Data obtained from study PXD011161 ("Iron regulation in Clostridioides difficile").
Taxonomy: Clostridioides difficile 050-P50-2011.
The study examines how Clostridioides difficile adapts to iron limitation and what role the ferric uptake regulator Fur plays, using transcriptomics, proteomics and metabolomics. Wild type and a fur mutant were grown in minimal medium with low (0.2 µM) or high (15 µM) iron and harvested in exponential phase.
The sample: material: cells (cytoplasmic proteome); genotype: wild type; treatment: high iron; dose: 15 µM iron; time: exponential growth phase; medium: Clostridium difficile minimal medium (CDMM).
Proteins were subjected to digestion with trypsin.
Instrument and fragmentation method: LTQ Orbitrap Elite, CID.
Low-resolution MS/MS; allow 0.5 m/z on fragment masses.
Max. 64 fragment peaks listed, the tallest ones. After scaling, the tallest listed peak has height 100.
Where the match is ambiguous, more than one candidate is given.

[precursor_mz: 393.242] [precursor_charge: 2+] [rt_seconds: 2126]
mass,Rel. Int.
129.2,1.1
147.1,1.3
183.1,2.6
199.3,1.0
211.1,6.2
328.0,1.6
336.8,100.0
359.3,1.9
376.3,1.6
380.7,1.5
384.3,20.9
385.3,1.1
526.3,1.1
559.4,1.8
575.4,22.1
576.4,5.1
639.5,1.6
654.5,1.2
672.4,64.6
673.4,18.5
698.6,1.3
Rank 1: IPTDVIK
Confidence in the match: high, 99%
Mods: none; Formula: C36H64N8O11; Matched intensity: 95%; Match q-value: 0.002; Protein match: Protein translocase subunit SecY (prlA, A0AAX3H4F5); Protein positions: 187-193; Species: Clostridioides difficile; Precursor neutral mass: 784.469 Da; Order not fixed by the main ion series: T3-D4
Ion assignments: y1 (147.1), a2 (183.1), b2 (211.1), y6++ (336.8), y3 (359.3), parent-H2O++ (384.3), b5 (526.3), y5 (575.4), y5 isotope (576.4), y6 (672.4), y6 isotope (673.4)